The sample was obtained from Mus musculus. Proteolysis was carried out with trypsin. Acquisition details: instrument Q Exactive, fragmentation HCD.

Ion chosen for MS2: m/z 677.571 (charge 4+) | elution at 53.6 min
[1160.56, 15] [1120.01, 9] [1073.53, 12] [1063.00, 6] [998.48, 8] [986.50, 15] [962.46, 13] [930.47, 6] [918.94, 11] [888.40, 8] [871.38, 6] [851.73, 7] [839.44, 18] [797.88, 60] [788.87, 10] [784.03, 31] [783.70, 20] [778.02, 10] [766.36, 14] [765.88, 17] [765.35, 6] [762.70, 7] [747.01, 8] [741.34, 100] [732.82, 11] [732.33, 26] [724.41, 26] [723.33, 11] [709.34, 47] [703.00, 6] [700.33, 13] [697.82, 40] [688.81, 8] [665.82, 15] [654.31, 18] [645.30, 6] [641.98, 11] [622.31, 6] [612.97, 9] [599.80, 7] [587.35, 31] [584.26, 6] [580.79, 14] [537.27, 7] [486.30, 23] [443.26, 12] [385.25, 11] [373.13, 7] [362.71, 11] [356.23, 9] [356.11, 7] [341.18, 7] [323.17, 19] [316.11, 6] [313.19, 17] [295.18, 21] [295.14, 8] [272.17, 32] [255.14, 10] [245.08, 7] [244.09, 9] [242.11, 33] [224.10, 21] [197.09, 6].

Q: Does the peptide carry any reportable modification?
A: Yes. Modification list: a diglycine remnant of ubiquitin on K10 and oxidation on M14.

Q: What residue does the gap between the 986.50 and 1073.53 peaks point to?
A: The peaks are 87.03 apart, matching serine (S) with residue mass 87.03.

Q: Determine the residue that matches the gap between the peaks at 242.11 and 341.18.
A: gap=99.07; residue=valine (V); residue mass=99.07

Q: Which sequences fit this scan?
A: GPSVQDEASK[GG]LSSM[Oxidation]SSFDHTTLPR (99%)

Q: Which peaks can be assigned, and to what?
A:
m/z 741.34: y13++
m/z 797.88: y14++
m/z 709.34: y13-CH4SO++
m/z 697.82: y12++
m/z 242.11: b3
m/z 272.17: y2
m/z 587.35: y5
m/z 732.33: y13-H2O++
m/z 724.41: y6
m/z 486.30: y4
m/z 224.10: b3-H2O
m/z 323.17: b4-H2O
m/z 839.44: y7
m/z 654.31: y11++
m/z 765.88: y14-CH4SO++
m/z 313.19: a4
m/z 986.50: y8
m/z 665.82: y12-CH4SO++
m/z 1160.56: y10
m/z 580.79: y10++
m/z 962.46: y16++
m/z 1073.53: y9
m/z 443.26: int SK[GG]L
m/z 362.71: y6++
m/z 641.98: y16+++
m/z 918.94: y15++
m/z 732.82: y13-NH3++
m/z 385.25: y3
m/z 788.87: y14-H2O++
m/z 255.14: y2-NH3
m/z 356.23: int K[GG]L
m/z 1120.01: y19++
m/z 612.97: y15+++
m/z 244.09: int QD
m/z 688.81: y12-H2O++
m/z 747.01: y19+++
m/z 373.13: int QDE
m/z 341.18: b4
m/z 245.08: int DE
m/z 851.73: y22+++
m/z 537.27: y9++
m/z 930.47: y16-CH4SO++
m/z 584.26: b6
m/z 871.38: b9
m/z 645.30: y11-H2O++
m/z 765.35: b14-H2O++
m/z 622.31: y11-CH4SO++
m/z 316.11: int DEA

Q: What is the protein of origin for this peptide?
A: Cis-aconitate decarboxylase (Acod1, P54987), residues 461 to 484.

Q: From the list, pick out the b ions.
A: b3, b4, b6 and b9.

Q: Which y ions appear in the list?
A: y2, y3, y4, y5, y6, y7, y8, y9, y10, y11, y12, y13, y14, y15, y16, y19 and y22.

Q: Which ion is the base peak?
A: m/z 741.34, ion y13++, the last 13 residues (SSMSSFDHTTLPR), charge 2+.